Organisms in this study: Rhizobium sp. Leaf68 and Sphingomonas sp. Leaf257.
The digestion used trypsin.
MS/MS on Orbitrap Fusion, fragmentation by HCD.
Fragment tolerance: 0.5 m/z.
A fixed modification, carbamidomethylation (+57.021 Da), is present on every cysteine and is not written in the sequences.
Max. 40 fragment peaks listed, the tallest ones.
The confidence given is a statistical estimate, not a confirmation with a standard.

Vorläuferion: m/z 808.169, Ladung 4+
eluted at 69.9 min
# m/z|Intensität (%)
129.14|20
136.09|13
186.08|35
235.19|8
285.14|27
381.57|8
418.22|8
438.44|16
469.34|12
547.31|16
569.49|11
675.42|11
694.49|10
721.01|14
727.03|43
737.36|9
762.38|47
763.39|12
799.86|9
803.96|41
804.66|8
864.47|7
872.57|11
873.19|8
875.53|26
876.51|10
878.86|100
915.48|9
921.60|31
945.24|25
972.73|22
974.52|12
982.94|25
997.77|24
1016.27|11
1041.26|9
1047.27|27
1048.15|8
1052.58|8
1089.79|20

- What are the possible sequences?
  - GQVLAKPGSITPHTDFQSEVYVLSKEEGGR, 0.99

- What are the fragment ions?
  136.09 -> immonium Y; 186.08 -> b(2); 235.19 -> b(5)^2+; 285.14 -> b(3); 418.22 -> y(4); 438.44 -> y(8)^2+; 469.34 -> b(5); 547.31 -> y(5); 569.49 -> y(10)^2+ or a(6); 675.42 -> y(6); 694.49 -> b(7); 727.03 -> y(19)^3+ or y(13)^2+; 762.38 -> y(7); 763.39 -> y(7) 13C; 803.96 -> prec-18^4+; 864.47 -> y(15)^2+; 875.53 -> y(8); 876.51 -> y(8) 13C; 878.86 -> y(24)^3+; 921.60 -> y(25)^3+ or y(16)^2+; 972.73 -> y(17)^2+; 974.52 -> y(9); 997.77 -> b(19)^2+; 1041.26 -> y(18)^2+; 1047.27 -> b(20)^2+; 1052.58 -> b(11); 1089.79 -> y(19)^2+